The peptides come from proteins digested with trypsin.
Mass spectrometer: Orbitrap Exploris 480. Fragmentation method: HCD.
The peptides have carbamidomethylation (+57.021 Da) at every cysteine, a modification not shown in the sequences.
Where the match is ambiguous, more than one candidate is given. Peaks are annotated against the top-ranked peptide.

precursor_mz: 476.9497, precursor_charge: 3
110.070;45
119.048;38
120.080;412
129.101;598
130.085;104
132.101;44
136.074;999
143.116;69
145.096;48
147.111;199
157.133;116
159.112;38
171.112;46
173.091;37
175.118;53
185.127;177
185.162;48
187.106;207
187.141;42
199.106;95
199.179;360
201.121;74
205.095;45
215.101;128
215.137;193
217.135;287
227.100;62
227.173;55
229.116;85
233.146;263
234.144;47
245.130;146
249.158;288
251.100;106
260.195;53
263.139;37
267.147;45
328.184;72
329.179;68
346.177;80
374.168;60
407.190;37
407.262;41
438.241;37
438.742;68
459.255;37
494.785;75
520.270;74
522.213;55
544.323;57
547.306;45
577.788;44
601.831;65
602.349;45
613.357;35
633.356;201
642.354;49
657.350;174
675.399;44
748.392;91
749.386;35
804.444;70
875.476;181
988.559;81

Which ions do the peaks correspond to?
129.101 = y1-H2O, 130.085 = y1-NH3, 147.111 = y1, 199.179 = a2, 227.173 = b2, 234.144 = y2, 328.184 = internal IDV, 329.179 = internal AEK, 438.241 = y8^2+, 494.785 = y9^2+, 544.323 = y10^2+, 547.306 = y5, 601.831 = y11^2+, 633.356 = b12-NH3^2+, 675.399 = y6, 804.444 = y7, 875.476 = y8, 988.559 = y9

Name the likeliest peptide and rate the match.
LIDVIAEKAELSK
Reliability: 99%

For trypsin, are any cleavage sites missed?
1 in total, after K8.